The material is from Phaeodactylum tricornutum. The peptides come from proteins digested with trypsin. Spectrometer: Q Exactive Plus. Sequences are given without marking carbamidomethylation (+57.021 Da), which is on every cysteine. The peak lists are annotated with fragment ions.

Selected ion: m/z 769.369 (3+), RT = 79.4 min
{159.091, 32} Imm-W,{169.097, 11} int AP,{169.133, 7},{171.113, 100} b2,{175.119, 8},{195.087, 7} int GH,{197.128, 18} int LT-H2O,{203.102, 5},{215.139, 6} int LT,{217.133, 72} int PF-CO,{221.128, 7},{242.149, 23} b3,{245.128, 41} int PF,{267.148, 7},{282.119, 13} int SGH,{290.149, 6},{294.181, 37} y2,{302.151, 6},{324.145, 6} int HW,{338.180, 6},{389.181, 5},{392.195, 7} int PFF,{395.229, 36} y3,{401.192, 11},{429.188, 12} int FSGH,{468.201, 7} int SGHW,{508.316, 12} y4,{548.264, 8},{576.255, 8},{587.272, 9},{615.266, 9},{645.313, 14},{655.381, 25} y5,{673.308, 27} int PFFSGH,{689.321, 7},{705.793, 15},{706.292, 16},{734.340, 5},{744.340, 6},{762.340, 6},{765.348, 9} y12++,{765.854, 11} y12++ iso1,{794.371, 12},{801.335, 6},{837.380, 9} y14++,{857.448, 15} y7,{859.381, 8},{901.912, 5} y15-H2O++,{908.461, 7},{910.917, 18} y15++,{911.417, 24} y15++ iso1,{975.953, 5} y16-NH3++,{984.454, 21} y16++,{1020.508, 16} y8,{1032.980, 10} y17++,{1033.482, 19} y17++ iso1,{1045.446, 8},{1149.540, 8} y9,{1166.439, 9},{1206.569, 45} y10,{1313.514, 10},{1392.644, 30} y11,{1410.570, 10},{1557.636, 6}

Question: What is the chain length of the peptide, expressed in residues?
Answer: It contains 20 residues.

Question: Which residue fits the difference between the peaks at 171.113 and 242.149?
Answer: The gap amounts to 71.036; the matching residue is alanine (A) at residue mass 71.037.

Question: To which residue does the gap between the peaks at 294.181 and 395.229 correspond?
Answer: A gap of 101.048 fits threonine (T), residue mass 101.048.

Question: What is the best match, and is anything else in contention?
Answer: GLAPFFSGHWGEYSDFLTFK (prob. 99%)

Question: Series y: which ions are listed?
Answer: y2, y3, y4, y5, y7, y8, y9, y10, y11, y12, y14, y15, y16 and y17.

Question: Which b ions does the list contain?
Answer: b2 and b3.

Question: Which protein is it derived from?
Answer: Photosystem I P700 chlorophyll a apoprotein A1 (psaA, A0T0L9), residues 260 to 279.

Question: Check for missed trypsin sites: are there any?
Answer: Missed cleavages: none.